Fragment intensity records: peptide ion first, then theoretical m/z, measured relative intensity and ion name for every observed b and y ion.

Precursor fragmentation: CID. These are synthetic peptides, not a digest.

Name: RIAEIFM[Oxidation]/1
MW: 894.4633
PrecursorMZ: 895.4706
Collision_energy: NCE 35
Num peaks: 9
270.19 5 b2
313.12 3 y2
341.23 6 b3
470.27 58 b4
555.25 15 y4
583.36 12 b5
626.29 2 y5
730.42 100 b6
739.37 3 y6

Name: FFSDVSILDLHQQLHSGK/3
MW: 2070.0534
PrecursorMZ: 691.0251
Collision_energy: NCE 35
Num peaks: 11
295.14 6 b2
497.20 1 b4
524.29 3 y9++
581.80 1 y10++
596.27 2 b5
638.34 4 y11++
738.40 20 y13++
787.94 7 y14++
845.45 8 y15++
888.97 100 y16++
962.98 7 b17++

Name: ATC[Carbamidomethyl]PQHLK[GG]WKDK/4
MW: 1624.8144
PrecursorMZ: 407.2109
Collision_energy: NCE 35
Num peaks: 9
173.09 5 b2
262.14 2 y2
431.91 16 y9+++
466.27 2 y6++
485.25 100 y10+++
493.91 3 b11+++
518.93 21 y11+++
534.80 2 y7++
647.36 9 y9++

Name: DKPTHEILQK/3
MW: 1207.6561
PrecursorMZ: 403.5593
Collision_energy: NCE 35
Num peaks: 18
147.11 2 y1
244.13 3 b2
275.17 2 y2
290.15 7 b5++
341.18 2 b3
354.67 8 b6++
384.22 10 y6++
388.26 7 y3
411.21 2 b7++
434.75 3 y7++
467.75 3 b8++
483.27 100 y8++
501.34 8 y4
531.78 3 b9++
547.32 1 y9++
579.29 2 b5
630.38 10 y5
767.44 3 y6

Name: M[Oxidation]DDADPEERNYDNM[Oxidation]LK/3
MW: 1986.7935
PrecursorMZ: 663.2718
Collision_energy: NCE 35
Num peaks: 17
263.07 4 b2
378.10 5 b3
449.13 3 b4
521.28 6 y4
535.26 3 y8++
564.16 17 b5
599.78 12 y9++
636.30 12 y5
712.83 100 y11++
734.27 3 b12++
770.34 22 y12++
790.26 2 b7
805.86 25 y13++
863.37 29 y14++
864.81 7 b14++
913.41 1 y7
921.35 12 b15++

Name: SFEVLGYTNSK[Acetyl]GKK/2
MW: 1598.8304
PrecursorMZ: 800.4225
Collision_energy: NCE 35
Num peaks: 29
235.11 4 b2
275.21 3 y2
332.23 3 y3
364.15 17 b3
463.22 15 b4
484.26 2 y8++
502.33 4 y4
512.77 5 y9++
569.32 11 y10++
576.30 4 b5
589.37 6 y5
618.85 15 y11++
633.32 4 b6
634.81 2 b11++
683.37 15 y12++
703.41 8 y6
756.91 3 y13++
804.46 2 y7
897.44 3 b8
967.52 22 y8
1011.48 1 b9
1024.54 100 y9
1098.51 1 b10
1137.63 46 y10
1236.69 8 y11
1268.62 2 b11
1325.64 3 b12
1365.74 2 y12
1453.73 6 b13

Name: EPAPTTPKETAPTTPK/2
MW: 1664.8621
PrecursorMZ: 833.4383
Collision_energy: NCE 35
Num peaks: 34
244.17 7 y2
345.21 6 y3
411.72 1 b8++
526.77 2 b10++
535.30 3 y10++
543.31 23 y5
562.29 6 b11++
585.82 7 y11++
597.29 4 b6
610.81 2 b12++
614.35 6 y6
636.35 3 y12++
661.34 3 b13++
684.87 84 y13++
694.34 4 b7
711.86 5 b14++
715.40 12 y7
720.39 50 y14++
760.39 5 b15++
768.92 100 y15++
844.44 3 y8
951.48 3 b9
972.54 2 y9
1052.53 4 b10
1069.59 52 y10
1123.56 5 b11
1170.64 8 y11
1220.62 3 b12
1271.68 2 y12
1321.66 2 b13
1368.74 12 y13
1422.71 11 b14
1439.77 4 y14
1519.76 1 b15

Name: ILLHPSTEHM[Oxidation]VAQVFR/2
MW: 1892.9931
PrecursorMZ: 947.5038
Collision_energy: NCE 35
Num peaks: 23
477.32 38 b4
549.31 5 y4
566.78 3 y9++
588.30 3 b10++
620.35 10 y5
661.40 3 b6
709.35 21 y12++
719.42 8 y6
737.38 5 b13++
762.45 3 b7
777.88 31 y13++
834.42 13 y14++
866.46 3 y7
891.49 18 b8
1003.51 10 y8
1132.56 8 y9
1175.59 3 b10
1233.60 3 y10
1274.66 3 b11
1320.64 8 y11
1345.69 3 b12
1417.69 100 y12
1719.89 3 b15

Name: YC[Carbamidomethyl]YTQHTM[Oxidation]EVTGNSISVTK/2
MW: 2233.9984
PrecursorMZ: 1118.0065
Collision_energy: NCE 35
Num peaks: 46
324.10 8 b2
347.23 2 y3
434.26 38 y4
453.75 10 y9++
487.16 8 b3
503.28 4 y10++
547.34 19 y5
588.21 6 b4
615.73 5 b9++
634.38 23 y6
641.32 5 y12++
691.85 4 y13++
716.27 13 b5
744.30 7 b12++
748.42 15 y7
760.37 14 y14++
801.32 17 b13++
805.44 70 y8
824.40 12 y15++
853.33 58 b6
874.93 30 y16++
901.38 8 b15++
906.49 100 y9
944.90 12 b16++
954.38 44 b7
956.46 69 y17++
994.43 7 b17++
1005.56 40 y10
1036.47 14 y18++
1044.95 13 b18++
1101.41 48 b8
1134.60 12 y11
1230.46 12 b9
1281.64 29 y12
1329.52 85 b10
1382.68 50 y13
1430.57 32 b11
1487.59 5 b12
1519.74 77 y14
1601.64 24 b13
1647.80 11 y15
1688.67 14 b14
1748.85 14 y16
1801.75 24 b15
1888.78 6 b16
1987.85 14 b17

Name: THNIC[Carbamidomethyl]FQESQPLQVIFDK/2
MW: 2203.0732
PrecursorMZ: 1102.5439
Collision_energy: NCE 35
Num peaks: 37
353.16 6 b3
409.21 13 y3
466.24 11 b4
522.29 22 y4
621.36 15 y5
626.27 8 b5
652.35 2 y11++
749.42 11 y6
773.34 15 b6
792.37 4 b13++
841.90 9 b14++
862.50 2 y7
869.93 2 y14++
898.44 8 b15++
901.40 19 b7
959.56 100 y8
971.98 4 b16++
983.49 7 y16++
1029.49 7 b17++
1030.44 38 b8
1052.02 10 y17++
1087.61 10 y9
1117.47 9 b9
1174.65 34 y10
1245.53 71 b10
1303.69 25 y11
1342.58 1 b11
1431.75 18 y12
1455.67 13 b12
1578.82 21 y13
1583.73 17 b13
1682.80 28 b14
1738.85 36 y14
1795.88 22 b15
1851.93 11 y15
1942.95 3 b16
1965.97 17 y16

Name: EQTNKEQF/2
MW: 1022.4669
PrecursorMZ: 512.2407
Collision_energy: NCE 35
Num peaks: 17
166.09 100 y1
258.11 22 b2
276.14 14 y4++
294.14 36 y2
359.16 6 b3
365.67 24 b6++
383.69 10 y6++
423.19 22 y3
429.70 98 b7++
447.72 14 y7++
473.20 18 b4
551.28 42 y4
601.29 10 b5
665.33 32 y5
730.34 2 b6
766.37 60 y6
858.40 32 b7